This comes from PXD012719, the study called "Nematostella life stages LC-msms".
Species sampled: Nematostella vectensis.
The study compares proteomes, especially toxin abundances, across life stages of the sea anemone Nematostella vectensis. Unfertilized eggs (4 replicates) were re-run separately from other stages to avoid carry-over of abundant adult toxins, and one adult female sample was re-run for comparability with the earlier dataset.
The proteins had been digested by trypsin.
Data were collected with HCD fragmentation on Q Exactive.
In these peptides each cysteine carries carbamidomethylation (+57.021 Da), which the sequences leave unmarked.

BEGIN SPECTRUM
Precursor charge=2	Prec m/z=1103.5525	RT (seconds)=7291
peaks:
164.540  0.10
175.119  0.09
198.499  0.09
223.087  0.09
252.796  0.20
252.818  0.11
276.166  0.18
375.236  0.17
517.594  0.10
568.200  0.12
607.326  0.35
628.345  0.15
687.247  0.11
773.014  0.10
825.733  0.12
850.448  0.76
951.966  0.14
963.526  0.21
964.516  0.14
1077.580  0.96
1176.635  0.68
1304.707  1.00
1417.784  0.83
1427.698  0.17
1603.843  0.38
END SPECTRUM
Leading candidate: TNDGSQWLQVNLGSVTMVTR (confidence 0.99)
Monoisotopic mass: 2205.0848 Da; Error: +2.6 ppm; Share of listed intensity explained: 76%; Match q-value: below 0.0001; Source protein: F5/8 type C domain-containing protein (NEMVEDRAFT_v1g129973, A7SSH2); Location: 268-287; Species: Nematostella vectensis; Observed mass: 2205.090 Da
Annotated peaks:
y1: 175.119
y2: 276.166
y3: 375.236
y5: 607.326
y8: 850.448
y9: 963.526
y10: 1077.580
y11: 1176.635
y12: 1304.707
y13: 1417.784
y14: 1603.843